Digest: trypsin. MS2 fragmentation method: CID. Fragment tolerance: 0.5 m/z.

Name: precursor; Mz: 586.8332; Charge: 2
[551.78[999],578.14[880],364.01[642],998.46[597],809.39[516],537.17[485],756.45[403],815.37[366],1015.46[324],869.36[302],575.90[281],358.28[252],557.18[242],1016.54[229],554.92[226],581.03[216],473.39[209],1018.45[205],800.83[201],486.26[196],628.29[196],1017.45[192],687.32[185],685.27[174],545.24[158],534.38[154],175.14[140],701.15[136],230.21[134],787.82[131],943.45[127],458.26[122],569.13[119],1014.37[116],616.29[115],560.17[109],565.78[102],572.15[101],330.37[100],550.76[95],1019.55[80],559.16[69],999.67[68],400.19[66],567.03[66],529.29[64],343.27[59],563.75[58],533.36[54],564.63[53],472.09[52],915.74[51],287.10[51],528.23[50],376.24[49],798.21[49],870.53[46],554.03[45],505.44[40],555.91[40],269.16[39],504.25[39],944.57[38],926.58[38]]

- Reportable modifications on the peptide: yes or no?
  Yes, modified as follows: a TMT 6/10/11-plex tag on the N-terminus.

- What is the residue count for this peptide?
  9 residues long.

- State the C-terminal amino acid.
  Arginine, symbol R.

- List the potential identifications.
  - [TMT6plex]-QQAAGALER (0.99)

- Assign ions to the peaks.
  175.14 y1, 287.10 y2-NH3, 358.28 b1, 400.19 y3-NH3, 458.26 a2, 486.26 b2, 528.23 y5-NH3, 529.29 a3, 545.24 y5, 557.18 b3, 578.14 parent-H2O 2+, 616.29 y6, 628.29 b4, 685.27 b5, 687.32 y7, 756.45 b6, 815.37 y8, 869.36 b7, 870.53 b7 iso1, 998.46 b8

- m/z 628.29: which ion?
  m/z 628.29, ion b4, the first 4 residues (QQAA), charge 1+.

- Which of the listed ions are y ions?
  y1, y5, y6, y7 and y8.

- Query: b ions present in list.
  b1, b2, b3, b4, b5, b6, b7 and b8.

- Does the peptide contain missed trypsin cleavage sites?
  No.